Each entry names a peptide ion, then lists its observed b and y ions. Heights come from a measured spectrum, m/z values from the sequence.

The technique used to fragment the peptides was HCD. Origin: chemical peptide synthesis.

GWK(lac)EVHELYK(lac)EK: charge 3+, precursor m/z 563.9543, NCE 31
147.113(58.98) <y1>
244.108(42.31) <b2>
276.155(5.83) <y2>
287.137(7.32) <b4²⁺>
444.224(18.02) <b3>
476.271(8.16) <y3>
509.764(22.95) <y7²⁺>
559.298(15.09) <y8²⁺>
573.267(13.18) <b4>
607.796(6.77) <b9²⁺>
623.819(12.35) <y9²⁺>
707.854(1.40) <b10²⁺>
723.877(100.00) <y10²⁺>
752.419(12.19) <y5>
809.394(2.53) <b6>
881.461(28.42) <y6>
938.437(1.01) <b7>
1018.520(9.99) <y7>
1214.584(3.49) <b9>
1246.631(0.73) <y9>

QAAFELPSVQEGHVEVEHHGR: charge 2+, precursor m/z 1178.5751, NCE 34
175.119(100.00) <y1>
200.103(13.79) <b2>
232.140(14.75) <y2>
271.140(12.38) <b3>
660.335(15.08) <b6>
863.412(13.87) <y7>
1493.738(22.78) <b14>

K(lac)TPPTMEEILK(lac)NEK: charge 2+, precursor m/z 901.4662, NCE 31
147.113(5.95) <y1>
276.155(2.96) <y2>
302.171(12.24) <b2>
390.198(6.26) <y3>
399.224(4.04) <b3>
496.277(0.57) <b4>
550.271(0.37) <b9²⁺>
590.314(6.40) <y4>
597.324(0.35) <b5>
702.358(13.76) <y11²⁺>
703.398(5.00) <y5>
728.365(3.33) <b6>
750.884(100.00) <y12²⁺>
801.408(2.23) <y13²⁺>
816.483(4.62) <y6>
945.525(2.86) <y7>
986.450(0.65) <b8>
1074.568(3.23) <y8>
1205.608(2.96) <y9>
1306.656(4.34) <y10>
1403.709(4.96) <y11>
1500.761(15.31) <y12>
1601.809(0.38) <y13>
1655.820(0.30) <b13>

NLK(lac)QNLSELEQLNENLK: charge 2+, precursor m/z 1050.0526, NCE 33
147.113(50.05) <y1>
228.134(21.11) <b2>
260.197(9.84) <y2>
374.240(100.00) <y3>
428.250(51.51) <b3>
503.282(12.13) <y4>
556.309(11.04) <b4>
617.325(25.00) <y5>
730.409(13.11) <y6>
987.511(30.74) <y8>
1100.595(18.99) <y9>
1229.637(14.48) <y10>
1316.669(29.79) <y11>

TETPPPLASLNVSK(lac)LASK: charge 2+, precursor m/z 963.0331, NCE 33
147.113(5.50) <y1>
231.098(17.77) <b2>
234.145(13.70) <y2>
305.182(11.57) <y3>
332.145(6.51) <b3>
418.266(8.36) <y4>
429.198(1.21) <b4>
526.251(1.73) <b5>
618.382(3.40) <y5>
700.411(12.45) <y13²⁺>
705.414(12.19) <y6>
748.938(100.00) <y14²⁺>
754.404(1.07) <b14²⁺>
797.464(89.55) <y15²⁺>
804.483(5.25) <y7>
807.425(1.44) <b8>
847.988(2.54) <y16²⁺>
918.525(10.75) <y8>
1031.609(5.56) <y9>
1118.642(19.27) <y10>
1189.679(16.49) <y11>
1302.763(5.88) <y12>
1399.816(35.23) <y13>
1496.868(34.18) <y14>
1593.921(8.61) <y15>
1694.969(0.62) <y16>

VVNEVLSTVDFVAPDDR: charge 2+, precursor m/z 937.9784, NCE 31
175.119(100.00) <y1>
199.144(4.57) <b2>
290.146(16.74) <y2>
313.187(13.83) <b3>
442.230(16.99) <b4>
502.226(22.01) <y4>
541.298(10.08) <b5>
567.775(6.36) <y10²⁺>
573.263(18.92) <y5>
611.291(2.02) <y11²⁺>
654.382(3.25) <b6>
672.331(11.69) <y6>
717.367(1.15) <y13²⁺>
819.400(16.43) <y7>
934.427(20.94) <y8>
1033.495(0.51) <y9>
1056.557(1.42) <b10>
1134.543(3.30) <y10>
1203.626(2.42) <b11>
1221.575(8.91) <y11>
1334.659(24.18) <y12>
1373.731(0.79) <b13>
1433.727(6.29) <y13>
1470.784(0.39) <b14>

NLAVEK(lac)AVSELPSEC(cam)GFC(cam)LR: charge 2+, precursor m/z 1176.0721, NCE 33
175.119(43.87) <y1>
228.134(89.36) <b2>
299.171(100.00) <b3>
398.240(28.37) <b4>
798.436(23.17) <b7>